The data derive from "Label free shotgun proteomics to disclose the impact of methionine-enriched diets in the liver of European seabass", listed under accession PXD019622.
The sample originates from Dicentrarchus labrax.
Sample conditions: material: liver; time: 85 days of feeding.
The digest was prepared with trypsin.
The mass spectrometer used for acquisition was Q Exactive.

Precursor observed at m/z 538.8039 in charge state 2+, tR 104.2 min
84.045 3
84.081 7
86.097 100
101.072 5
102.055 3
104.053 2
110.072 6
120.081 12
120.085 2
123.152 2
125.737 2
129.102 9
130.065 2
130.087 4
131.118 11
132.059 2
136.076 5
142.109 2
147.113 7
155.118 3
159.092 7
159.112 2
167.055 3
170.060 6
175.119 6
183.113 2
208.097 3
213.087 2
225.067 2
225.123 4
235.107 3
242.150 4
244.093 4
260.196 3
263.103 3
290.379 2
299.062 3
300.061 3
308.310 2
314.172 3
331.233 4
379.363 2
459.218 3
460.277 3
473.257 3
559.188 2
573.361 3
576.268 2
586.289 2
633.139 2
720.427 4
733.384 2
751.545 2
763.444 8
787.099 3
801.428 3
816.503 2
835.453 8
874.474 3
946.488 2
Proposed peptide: IQDFLEALK
Posterior probability: 0.99
Alternatives: n/a
Elemental formula: C50H81N11O15; Error: +1.8 ppm; Share of listed intensity explained: 63%; Cleavages seen: 7 of 8; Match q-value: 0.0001; From protein: Alkyl transferase (dhdds, A0A8C4GGG9); Location: 310-318; Measured neutral mass: 1075.593 Da; Order not shown by the fragments: I1-Q2
Matched peaks: L/I immonium = 86.10, F immonium = 120.08, y1-H2O = 129.10, y7 = 835.45, y1 = 147.11, K-NH3 immonium = 84.08, Q immonium = 101.07, b2-NH3 = 225.12, b2 = 242.15, y6 = 720.43, y3 = 331.23, y1-NH3 = 130.09, internal QD = 244.09, y2 = 260.20, E-H2O immonium = 84.05, y4 = 460.28, internal DF-CO = 235.11, internal LEA = 314.17, E immonium = 102.06, internal DF = 263.10, y8-H2O^2 = 473.26, y5 = 573.36, y8-NH3 = 946.49